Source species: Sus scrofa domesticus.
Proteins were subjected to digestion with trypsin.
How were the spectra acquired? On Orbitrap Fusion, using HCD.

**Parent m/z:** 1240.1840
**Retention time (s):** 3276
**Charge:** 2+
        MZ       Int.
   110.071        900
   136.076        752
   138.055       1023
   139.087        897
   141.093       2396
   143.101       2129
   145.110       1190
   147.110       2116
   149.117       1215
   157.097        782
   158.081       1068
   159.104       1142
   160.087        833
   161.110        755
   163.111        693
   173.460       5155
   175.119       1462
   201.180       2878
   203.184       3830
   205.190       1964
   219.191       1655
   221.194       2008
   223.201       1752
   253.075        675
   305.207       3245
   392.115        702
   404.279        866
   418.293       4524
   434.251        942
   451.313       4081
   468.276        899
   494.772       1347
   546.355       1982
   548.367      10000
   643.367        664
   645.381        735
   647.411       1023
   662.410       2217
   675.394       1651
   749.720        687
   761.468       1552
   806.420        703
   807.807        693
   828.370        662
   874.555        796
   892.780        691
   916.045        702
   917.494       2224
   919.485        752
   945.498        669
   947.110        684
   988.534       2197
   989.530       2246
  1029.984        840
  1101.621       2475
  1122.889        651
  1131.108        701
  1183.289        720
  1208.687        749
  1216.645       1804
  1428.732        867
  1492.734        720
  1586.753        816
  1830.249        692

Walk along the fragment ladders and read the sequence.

A precursor at m/z 1240.1840 with charge 2+ means a neutral mass of 2478.353 Da.

y series, reading in from the C-terminus, initial value water plus a proton (19.018):
y1 451.313: +432.295 = K(+304.21)
y2 548.367: +97.054 = P
y3 662.410: +114.043 = N
y4 761.468: +99.058 = V
y5 874.555: +113.087 = L/I
Beyond the last y ion, up to the whole peptide (MH+): 1604.81 = a gap that this step does not resolve

b ladder (N-terminus first), start = proton (1.007):
b1 418.293: +417.286 = L/I with the terminal +304.21
b2 546.355: +128.062 = Q
b3 675.394: +129.039 = E
b5 917.494: +242.100 = possibly N + Q (order not shown)
b6 988.534: +71.040 = A
b7 1101.621: +113.087 = L/I
b8 1216.645: +115.024 = D
b10 1492.734: +276.089 = possibly E + M(+15.99) (order not shown)

The complement of y 874.555 lies 113.08 from b 1492.734: L/I

What the steps support is (itraq8)-LQE{242.100}ALD{276.089}LLVNPK(itraq8); they leave the rest open. Mass does not tell L from I, so L stands for either.

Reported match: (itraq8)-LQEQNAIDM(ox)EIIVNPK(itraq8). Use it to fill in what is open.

242.100: QN, 242.102 by calculation
276.089: M(ox)E, 276.078 by calculation
Whole peptide: calculated 2478.361 Da, measured 2478.353.

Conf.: 0.99
Fragment ions: 418.293 b1+ | 451.313 y1+ | 546.355 b2+ | 548.367 y2+ | 645.381 y3-NH3+ | 647.411 a3+ | 662.410 y3+ | 675.394 b3+ | 761.468 y4+ | 874.555 y5+ | 917.494 b5+ | 988.534 b6+ | 989.530 b6+ isotope | 1101.621 b7+ | 1216.645 b8+ | 1492.734 b10+